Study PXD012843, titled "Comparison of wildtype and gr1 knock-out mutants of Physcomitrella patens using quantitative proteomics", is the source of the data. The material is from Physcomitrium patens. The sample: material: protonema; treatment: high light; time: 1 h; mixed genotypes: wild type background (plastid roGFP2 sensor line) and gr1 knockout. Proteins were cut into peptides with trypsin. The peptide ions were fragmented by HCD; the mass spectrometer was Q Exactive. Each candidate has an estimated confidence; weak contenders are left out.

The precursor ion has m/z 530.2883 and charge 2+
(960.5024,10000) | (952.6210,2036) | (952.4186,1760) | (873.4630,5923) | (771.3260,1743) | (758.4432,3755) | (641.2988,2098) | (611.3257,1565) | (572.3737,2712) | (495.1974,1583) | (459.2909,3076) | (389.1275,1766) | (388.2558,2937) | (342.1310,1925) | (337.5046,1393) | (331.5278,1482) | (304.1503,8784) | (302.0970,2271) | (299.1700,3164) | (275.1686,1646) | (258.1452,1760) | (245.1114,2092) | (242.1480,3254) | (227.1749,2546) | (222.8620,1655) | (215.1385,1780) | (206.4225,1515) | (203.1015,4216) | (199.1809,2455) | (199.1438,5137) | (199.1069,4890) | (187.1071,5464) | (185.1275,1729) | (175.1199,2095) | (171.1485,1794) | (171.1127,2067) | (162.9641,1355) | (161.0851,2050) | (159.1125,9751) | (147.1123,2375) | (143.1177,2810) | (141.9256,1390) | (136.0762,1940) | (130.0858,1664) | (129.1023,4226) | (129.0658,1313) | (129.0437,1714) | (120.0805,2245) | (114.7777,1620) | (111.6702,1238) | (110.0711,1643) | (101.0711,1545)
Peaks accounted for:
960.5024 → y9
159.1125 → a2
873.4630 → y8
187.1071 → b2
129.1023 → y1-H2O
758.4432 → y7
459.2909 → y4
388.2558 → y3
572.3737 → y5
147.1123 → y1
302.0970 → DGE internal
389.1275 → SDGE internal
258.1452 → y2-NH3
130.0858 → y1-NH3
275.1686 → y2
101.0711 → immonium Q
Best candidate: VSDGEIALQK
Confidence in the match: firm, 99%
Other possibilities: none
Formula: C45H78N12O17
Precursor error: +1.2 ppm
Observed mass: 1058.562 Da
Stretches of unproven order: G4-E5